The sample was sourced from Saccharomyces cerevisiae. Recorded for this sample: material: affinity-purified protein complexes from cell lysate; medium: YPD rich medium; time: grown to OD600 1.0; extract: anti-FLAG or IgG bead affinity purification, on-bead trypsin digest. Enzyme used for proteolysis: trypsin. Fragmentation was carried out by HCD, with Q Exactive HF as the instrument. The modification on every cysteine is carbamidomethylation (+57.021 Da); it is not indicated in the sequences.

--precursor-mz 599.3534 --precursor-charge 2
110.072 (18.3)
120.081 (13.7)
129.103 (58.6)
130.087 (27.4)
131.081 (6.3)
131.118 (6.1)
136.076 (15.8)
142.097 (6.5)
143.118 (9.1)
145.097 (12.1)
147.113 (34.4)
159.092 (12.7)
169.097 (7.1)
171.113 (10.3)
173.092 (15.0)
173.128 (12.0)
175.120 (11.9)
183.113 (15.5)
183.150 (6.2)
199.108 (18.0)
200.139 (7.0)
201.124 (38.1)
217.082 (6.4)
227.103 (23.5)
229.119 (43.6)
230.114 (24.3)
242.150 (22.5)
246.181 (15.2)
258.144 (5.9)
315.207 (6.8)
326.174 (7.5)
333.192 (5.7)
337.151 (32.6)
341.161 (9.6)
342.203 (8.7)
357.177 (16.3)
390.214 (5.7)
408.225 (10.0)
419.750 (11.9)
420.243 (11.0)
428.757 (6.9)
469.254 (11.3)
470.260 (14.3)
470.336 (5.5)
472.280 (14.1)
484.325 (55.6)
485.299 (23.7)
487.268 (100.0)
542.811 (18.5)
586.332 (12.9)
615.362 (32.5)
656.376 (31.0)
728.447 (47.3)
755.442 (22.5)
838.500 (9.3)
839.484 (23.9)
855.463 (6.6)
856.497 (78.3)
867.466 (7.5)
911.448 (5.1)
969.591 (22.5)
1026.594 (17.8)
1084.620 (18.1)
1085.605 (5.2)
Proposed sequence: IDIQLKPGWK [99%]
Modifications: none; Chemical formula: C57H92N14O14; Calculated mass: 1196.6917 Da; Mass error: +0.4 ppm; Intensity explained: 57%; Cleavages seen: 9 of 9; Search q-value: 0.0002; Protein match: Protein SIS1 (SIS1, P25294); Observed mass: 1196.692 Da; Cleavage: one end was not made by the enzyme
Identified fragments: 487.268 [y4+]; 856.497 [y7+]; 129.103 [y1-H2O+]; 728.447 [y6+]; 229.119 [b2+]; 201.124 [a2+]; 147.113 [y1+]; 615.362 [y5+]; 130.087 [y1-NH3+]; 839.484 [y7-NH3+]; 485.299 [y8++]; 969.591 [y8+]; 242.150 [IQ internal]; 542.811 [y9++]; 1084.620 [y9+]; 357.177 [DIQ internal]; 470.260 [b4+]; 159.092 [imm W]; 469.254 [y4-H2O+]; 420.243 [y7-NH3++]; 341.161 [PGW internal]; 342.203 [b3+]; 428.757 [y7++]; 390.214 [y3+]; 333.192 [y2+]